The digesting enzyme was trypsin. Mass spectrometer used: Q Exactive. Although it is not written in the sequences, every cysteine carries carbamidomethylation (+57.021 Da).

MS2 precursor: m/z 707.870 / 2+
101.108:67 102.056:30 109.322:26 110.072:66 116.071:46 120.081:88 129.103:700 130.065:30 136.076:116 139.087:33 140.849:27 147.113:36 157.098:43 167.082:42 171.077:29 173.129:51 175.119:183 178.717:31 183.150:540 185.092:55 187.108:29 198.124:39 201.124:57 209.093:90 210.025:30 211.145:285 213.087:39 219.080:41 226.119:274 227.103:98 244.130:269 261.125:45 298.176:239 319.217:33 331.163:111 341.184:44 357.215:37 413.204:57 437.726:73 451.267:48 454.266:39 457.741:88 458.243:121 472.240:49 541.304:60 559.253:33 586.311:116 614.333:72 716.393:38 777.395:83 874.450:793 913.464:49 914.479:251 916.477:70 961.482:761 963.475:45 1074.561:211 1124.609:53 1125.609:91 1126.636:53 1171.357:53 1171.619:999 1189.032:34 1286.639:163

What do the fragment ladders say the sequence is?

Neutral precursor mass: 1413.725 Da, from m/z 707.870 at charge 2+.

y series, C-terminal end first, starting from the mass of water plus a proton (19.018):
y1 175.119: +156.101 = R
y3 451.267: +276.148 = a gap (could be L/I + Y, in either order)
y4 614.333: +163.066 = Y
y5 777.395: +163.062 = Y
y6 874.450: +97.055 = P
y7 961.482: +87.032 = S
y8 1074.561: +113.079 = L/I
y9 1171.619: +97.058 = P
y10 1286.639: +115.020 = D
Subtracting the last y ion from MH+: 128.09 = K

For the b series, read from the N-terminus and start from a proton (1.007):
b2 244.130: +243.123 = a gap (could be D + K, or R + S, in either order)
b3 341.184: +97.054 = P
b4 454.266: +113.082 = L/I
b5 541.304: +87.038 = S

Sequence with mass gaps: KDPLSPYY<gap 276.148>R. Leu and Ile weigh the same, so both are written L.

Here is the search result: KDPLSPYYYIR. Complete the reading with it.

276.148 Da is YI, whose residues add up to 276.147.
Peptide mass: 1413.729 Da (calculated).

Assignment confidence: 0.99
Annotated peaks: 1171.619 is y9, 874.450 is y6, 961.482 is y7, 183.150 is int. PL-CO, 211.145 is int. PL, 226.119 is b2-H2O, 244.130 is b2, 298.176 is int. PLS, 1074.561 is y8, 175.119 is y1, 1286.639 is y10, 136.076 is imm(Y), 586.311 is y9++, 227.103 is b2-NH3, 777.395 is y5, 437.726 is y6++, 614.333 is y4, 101.108 is a1, 541.304 is b5, 201.124 is int. LS, 413.204 is int. DPLS, 185.092 is int. SP, 173.129 is int. LS-CO, 472.240 is y7-H2O++, 451.267 is y3, 261.125 is int. PY, 341.184 is b3, 157.098 is int. SP-CO, 167.082 is int. SP-H2O, 454.266 is b4, 213.087 is int. DP